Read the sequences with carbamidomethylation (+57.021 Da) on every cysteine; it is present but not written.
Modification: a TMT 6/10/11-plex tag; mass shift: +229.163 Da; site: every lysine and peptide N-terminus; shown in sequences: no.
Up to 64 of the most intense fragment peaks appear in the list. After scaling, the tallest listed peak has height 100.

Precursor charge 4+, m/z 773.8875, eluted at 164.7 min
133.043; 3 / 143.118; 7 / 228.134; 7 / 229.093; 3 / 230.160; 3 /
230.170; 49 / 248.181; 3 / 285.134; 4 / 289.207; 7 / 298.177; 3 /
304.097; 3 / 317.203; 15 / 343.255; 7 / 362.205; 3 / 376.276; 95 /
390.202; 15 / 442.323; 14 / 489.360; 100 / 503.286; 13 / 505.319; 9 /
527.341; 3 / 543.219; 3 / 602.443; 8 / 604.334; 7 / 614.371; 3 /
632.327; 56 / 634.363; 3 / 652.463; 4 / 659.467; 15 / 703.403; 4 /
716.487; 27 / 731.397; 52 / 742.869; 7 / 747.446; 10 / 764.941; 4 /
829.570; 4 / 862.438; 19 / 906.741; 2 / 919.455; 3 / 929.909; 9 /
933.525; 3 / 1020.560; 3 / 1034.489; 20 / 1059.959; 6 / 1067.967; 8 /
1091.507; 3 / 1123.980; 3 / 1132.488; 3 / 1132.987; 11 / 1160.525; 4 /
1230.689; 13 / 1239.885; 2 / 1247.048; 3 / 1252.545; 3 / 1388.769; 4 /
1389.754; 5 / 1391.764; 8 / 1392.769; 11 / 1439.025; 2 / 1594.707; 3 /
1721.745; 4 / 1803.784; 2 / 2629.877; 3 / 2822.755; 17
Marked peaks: 376.276 (y1); 489.360 (y2); 602.443 (y3); 659.467 (y4); 716.487 (y5); 829.570 (y6); 390.202 (b1); 503.286 (b2); 632.327 (b3); 731.397 (b4); 862.438 (b5); 919.455 (b6); 1034.489 (b7); 1091.507 (b8); 1721.745 (b13); 929.909 (b14(2+)); 1067.967 (b16(2+)); 1132.488 (b17(2+)); 1123.980 (b17-17(2+)); 362.205 (a1); 604.334 (a3); 703.403 (a4); 228.134 (internal-LN); 229.093 (internal-NN); 285.134 (internal-HF); 304.097 (internal-MGD); 543.219 (internal-EHFE); 133.043 (immonium C(cam)); 230.170 (tag ion)
Rank 1: CIEVMGDGCLNNEHFEELGGILK
Conf.: very strong
Also possible: none
Elemental formula: C127[13C]8H216N32[15N]2O42S3 | Calculated monoisotopic mass: 3091.5183 Da | Precursor error: +0.9 ppm | Share of listed intensity explained: 72% | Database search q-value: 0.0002 | Taxon: Homo sapiens | Residues the ladder does not order: C9-E13, F15-E16
Another precursor seems to contribute: SPLSWIEEK [z=2] - 505.319 (y2); 527.341 (b3); 614.371 (b4); 634.363 (y3); 747.446 (y4); 933.525 (y5); 1020.560 (y6); 1230.689 (y8)

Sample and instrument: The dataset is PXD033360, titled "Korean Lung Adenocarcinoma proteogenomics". The biological material was derived from Homo sapiens. Experimental condition: material: lung tissue; clinical group: never-smoker lung adenocarcinoma without EGFR or ALK alteration; extract: tryptic peptides, high-pH reversed-phase fraction, global proteome; fraction: 10. Proteins were proteolysed with trypsin. Precursors were fragmented using HCD; instrument: Q Exactive.